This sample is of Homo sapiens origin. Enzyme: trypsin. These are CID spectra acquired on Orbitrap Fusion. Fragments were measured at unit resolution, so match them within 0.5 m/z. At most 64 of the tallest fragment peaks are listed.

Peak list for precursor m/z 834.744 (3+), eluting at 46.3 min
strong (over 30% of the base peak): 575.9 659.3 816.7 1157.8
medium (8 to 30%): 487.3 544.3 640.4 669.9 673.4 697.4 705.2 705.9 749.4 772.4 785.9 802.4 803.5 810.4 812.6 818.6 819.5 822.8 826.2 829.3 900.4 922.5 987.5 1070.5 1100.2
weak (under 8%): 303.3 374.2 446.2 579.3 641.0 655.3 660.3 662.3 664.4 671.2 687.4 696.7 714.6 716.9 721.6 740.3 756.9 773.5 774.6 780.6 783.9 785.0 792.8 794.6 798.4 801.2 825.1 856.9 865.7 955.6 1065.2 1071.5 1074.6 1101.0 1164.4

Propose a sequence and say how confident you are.
#1 (tmt)-QEPLEEDSPSSSSAGLDK(ac)AQR: very high

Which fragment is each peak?
- y2, 303.3
- y3, 374.2
- b2, 487.3
- y4, 544.3
- y18^3, 640.4
- y5, 659.3
- y5 M+1, 660.3
- b10-H2O^2, 662.3
- b10^2, 671.2
- y13^2, 673.4
- b4, 697.4
- b11-H2O^2, 705.9
- y14^2, 716.9
- b12-H2O^2, 749.4
- y6, 772.4
- y6 M+1, 773.5
- b13^2, 802.4
- y7, 829.3
- b15-H2O^2, 856.9
- y8, 900.4
- b16^2, 922.5
- b6, 955.6
- y9, 987.5
- b18^2, 1065.2
- b7, 1070.5
- b7 M+1, 1071.5
- y10, 1074.6

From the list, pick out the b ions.
b2, b4, b6, b7, b10, b13, b16 and b18.

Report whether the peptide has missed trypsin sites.
None.

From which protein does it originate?
Fos-related antigen 2 (FOSL2, P15408), residues 223 to 243.

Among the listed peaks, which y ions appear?
y2, y3, y4, y5, y6, y7, y8, y9, y10, y13, y14 and y18.